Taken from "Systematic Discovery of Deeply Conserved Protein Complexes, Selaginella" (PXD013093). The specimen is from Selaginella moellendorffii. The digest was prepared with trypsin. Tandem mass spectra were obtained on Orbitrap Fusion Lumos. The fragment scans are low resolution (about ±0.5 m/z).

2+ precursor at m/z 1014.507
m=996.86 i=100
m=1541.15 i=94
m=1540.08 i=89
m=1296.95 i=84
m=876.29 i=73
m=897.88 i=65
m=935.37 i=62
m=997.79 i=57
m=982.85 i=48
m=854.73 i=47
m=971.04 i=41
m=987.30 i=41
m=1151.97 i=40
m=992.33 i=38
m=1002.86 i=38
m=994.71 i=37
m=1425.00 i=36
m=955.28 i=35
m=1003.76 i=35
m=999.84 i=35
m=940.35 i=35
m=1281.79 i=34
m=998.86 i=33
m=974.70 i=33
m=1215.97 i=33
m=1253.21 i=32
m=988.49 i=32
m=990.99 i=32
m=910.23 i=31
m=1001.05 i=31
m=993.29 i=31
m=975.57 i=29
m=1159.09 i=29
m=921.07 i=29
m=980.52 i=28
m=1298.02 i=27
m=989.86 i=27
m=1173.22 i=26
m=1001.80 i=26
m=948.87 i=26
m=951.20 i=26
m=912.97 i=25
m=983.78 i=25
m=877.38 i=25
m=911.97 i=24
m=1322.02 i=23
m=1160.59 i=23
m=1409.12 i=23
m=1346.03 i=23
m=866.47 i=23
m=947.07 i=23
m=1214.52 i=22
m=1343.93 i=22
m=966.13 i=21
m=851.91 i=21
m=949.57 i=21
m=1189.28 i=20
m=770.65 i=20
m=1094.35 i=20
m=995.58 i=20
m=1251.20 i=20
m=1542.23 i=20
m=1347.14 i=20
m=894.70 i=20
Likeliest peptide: TSQATPVEYYELGAVMLR
Confidence in the match: 55%
Fragment ions: y(10)+ at 1214.52 | y(13)+ at 1540.08 | y(13)++ at 770.65 | y(13)+ iso1 at 1541.15